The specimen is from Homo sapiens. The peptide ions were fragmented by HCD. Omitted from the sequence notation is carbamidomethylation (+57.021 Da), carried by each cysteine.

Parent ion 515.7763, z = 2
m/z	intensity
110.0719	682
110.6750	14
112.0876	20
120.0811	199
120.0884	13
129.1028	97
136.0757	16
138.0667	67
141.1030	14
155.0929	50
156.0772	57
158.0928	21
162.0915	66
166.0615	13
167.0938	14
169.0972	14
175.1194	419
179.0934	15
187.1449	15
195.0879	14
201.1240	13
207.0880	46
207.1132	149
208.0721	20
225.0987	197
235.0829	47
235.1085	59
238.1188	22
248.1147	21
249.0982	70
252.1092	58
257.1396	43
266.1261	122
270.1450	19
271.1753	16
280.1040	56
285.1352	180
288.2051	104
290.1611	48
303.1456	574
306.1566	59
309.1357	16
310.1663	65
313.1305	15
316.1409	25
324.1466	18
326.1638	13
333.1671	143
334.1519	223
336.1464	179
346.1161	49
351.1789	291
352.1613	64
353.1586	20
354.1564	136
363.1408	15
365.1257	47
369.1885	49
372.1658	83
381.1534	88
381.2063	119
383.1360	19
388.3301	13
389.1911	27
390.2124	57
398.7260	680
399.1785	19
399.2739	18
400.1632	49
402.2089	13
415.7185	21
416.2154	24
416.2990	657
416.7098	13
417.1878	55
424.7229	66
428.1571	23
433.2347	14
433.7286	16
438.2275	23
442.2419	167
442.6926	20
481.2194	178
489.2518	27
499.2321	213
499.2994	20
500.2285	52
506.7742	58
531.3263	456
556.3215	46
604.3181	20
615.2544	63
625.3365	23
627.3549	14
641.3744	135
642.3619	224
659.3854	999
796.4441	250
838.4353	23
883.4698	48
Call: FSHQDKLR - near certain
Elemental formula: C45H71N15O13
Monoisotopic mass: 1029.5356 Da
Explained intensity: 61%
Organism: Homo sapiens
Observed mass: 1029.538 Da
Order not shown by the fragments: none
Ion assignments: 175.12 [y1], 288.21 [y2], 416.30 [y3], 531.33 [y4], 659.39 [y5], 796.44 [y6], 398.73 [y6^2], 883.47 [y7], 442.24 [y7^2], 235.11 [b2], 372.17 [b3], 500.23 [b4], 615.25 [b5], 158.09 [y1-17], 271.18 [y2-17], 399.27 [y3-17], 641.37 [y5-18], 642.36 [y5-17], 390.21 [y6-17^2], 433.23 [y7-18^2], 433.73 [y7-17^2], 354.16 [b3-18], 207.11 [a2], 506.77 [p-18^2], 207.09 [internal-SH-18], 225.10 [internal-SH], 266.13 [internal-HQ], 353.16 [internal-SHQ], 381.15 [internal-HQD], 110.07 [imm(H)], 112.09 [imm(R-17)], 120.08 [imm(F)]